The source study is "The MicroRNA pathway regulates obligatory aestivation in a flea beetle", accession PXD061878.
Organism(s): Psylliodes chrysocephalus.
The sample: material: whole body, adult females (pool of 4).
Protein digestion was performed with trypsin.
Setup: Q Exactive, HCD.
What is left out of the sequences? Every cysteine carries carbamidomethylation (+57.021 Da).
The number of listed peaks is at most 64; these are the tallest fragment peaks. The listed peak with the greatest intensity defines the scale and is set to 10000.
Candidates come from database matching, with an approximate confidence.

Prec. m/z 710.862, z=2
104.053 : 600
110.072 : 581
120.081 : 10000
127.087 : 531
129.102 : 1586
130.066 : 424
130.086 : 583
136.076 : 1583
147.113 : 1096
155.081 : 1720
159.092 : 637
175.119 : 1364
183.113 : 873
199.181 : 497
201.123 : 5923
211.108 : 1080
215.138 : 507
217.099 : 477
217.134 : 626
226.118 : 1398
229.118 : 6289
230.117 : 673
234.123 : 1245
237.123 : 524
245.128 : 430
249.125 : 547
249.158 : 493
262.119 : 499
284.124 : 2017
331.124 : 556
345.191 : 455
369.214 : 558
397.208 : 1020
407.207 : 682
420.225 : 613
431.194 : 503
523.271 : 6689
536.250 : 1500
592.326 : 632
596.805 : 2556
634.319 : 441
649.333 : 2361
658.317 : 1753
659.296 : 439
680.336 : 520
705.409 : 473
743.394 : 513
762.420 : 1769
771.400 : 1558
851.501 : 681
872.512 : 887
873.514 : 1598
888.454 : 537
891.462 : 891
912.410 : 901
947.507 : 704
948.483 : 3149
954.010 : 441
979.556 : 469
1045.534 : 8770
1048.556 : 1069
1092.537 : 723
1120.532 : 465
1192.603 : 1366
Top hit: EVFPGEIIEMTR - high, 99%
Formula: C63H101N15O20S | Matched intensity: 66% | Bonds covered: 9 of 11
Fragment annotation: y1 = 175.119, y3 = 407.207, y4 = 536.250, y5 = 649.333, y6 = 762.420, y7 = 891.462, y8 = 948.483, y9 = 1045.534, y9^2+ = 523.271, y10 = 1192.603, y10^2+ = 596.805, b2 = 229.118, b2-H2O = 211.108, a2 = 201.123, int(PG-CO) = 127.087, int(PG) = 155.081, int(FP-CO) = 217.134, int(FP) = 245.128, int(PGE) = 284.124, int(PGEI) = 397.208, int(FPGE) = 431.194, immonium M = 104.053, immonium F = 120.081